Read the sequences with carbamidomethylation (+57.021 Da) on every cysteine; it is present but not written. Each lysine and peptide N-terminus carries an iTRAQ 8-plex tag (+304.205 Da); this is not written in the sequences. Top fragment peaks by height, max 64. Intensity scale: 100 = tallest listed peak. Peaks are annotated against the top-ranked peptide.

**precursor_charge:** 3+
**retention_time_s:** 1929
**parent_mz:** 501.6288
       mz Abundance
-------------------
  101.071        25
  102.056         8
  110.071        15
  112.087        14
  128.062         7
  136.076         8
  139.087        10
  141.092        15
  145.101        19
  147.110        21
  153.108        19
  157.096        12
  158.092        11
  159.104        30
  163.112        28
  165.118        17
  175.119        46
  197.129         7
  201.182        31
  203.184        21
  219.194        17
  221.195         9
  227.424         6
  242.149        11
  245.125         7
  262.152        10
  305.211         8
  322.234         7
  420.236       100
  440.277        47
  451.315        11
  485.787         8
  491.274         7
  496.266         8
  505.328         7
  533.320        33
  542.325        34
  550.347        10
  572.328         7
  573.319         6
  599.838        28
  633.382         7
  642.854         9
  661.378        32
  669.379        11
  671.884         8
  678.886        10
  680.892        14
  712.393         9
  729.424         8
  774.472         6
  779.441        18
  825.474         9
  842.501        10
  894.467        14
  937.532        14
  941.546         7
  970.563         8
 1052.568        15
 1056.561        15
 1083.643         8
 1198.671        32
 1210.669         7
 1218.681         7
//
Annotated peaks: y1 = 451.315 | y5 = 970.563 | y5^2+ = 485.787 | y6 = 1083.643 | y6^2+ = 542.325 | b1 = 420.236 | b2 = 533.320 | b5^2+ = 491.274 | b6 = 1052.568 | a2 = 505.328 | imm(E) = 102.056 | imm(R-17) = 112.087 | imm(Y) = 136.076 | intact tag = 305.211
Plausible peptides:
#1 DLYERAK | 60%
#2 something unlisted | 40%
Neutral mass: 1501.865 Da

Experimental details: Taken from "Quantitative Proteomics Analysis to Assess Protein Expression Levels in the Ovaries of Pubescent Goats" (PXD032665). The origin of the sample is Capra hircus. The sample: strain: Anhui white goat; material: ovary; itraq mix: prepubertal and pubertal ovaries. The proteins had been digested by trypsin. Recorded on Q Exactive HF.